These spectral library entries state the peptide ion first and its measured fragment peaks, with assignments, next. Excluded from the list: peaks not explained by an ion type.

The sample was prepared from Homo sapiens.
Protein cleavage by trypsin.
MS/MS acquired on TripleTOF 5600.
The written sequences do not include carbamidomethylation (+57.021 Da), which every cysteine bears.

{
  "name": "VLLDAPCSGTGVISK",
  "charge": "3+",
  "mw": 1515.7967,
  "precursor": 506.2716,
  "peak_list": [[86.098, 58, "Imm-L/I"], [147.111, 46, "y1"], [185.162, 100, "a2"], [213.156, 65, "b2"], [215.136, 47, "y4-NH3^2"], [300.153, 64, "int(LDA)"], [342.200, 46, "int(LLD)"], [347.229, 49, "y3"], [371.227, 63, "int(TGVI)"], [494.251, 35, "y10-H2O^2"], [494.294, 70, "b5-H2O"], [503.261, 65, "y10^2"], [512.313, 89, "b5"], [604.373, 78, "y6"], [661.385, 94, "y7"], [748.411, 94, "y8"], [908.451, 64, "y9"], [987.482, 54, "y10-H2O"], [1005.500, 76, "y10"]]
}
Estimated probability: 0.99